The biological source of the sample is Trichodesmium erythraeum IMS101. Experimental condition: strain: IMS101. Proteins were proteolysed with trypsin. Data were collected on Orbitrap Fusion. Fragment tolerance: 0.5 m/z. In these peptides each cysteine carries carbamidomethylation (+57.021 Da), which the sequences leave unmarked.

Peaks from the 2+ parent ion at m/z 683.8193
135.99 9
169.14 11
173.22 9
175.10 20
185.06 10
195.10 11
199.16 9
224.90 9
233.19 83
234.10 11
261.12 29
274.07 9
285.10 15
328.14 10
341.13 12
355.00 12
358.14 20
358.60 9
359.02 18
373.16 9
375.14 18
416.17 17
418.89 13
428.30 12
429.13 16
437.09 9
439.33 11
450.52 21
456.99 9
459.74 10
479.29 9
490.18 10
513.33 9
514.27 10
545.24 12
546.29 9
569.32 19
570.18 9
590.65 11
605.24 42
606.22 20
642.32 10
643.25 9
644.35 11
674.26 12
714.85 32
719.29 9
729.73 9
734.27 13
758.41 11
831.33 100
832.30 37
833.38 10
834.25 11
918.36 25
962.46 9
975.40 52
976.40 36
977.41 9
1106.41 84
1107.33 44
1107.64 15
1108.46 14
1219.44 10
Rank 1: FLMGSPETEAER (0.99)
Chemical formula: C58H91N15O21S; Matched intensity: 55%; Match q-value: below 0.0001
Peaks accounted for: 175.10 = y1 +R; 375.14 = y3 +AE; 605.24 = y5 +TE; 734.27 = y6 +E; 831.33 = y7 +P; 416.17 = y7²⁺; 918.36 = y8 +S; 459.74 = y8²⁺; 975.40 = y9 +G; 1106.41 = y10 +M; 1219.44 = y11 +L; 261.12 = b2 +FL; 358.14 = y3-NH3; 233.19 = a2; 606.22 = y5 13C; 832.30 = y7 13C; 976.40 = y9 13C; 1107.33 = y10 13C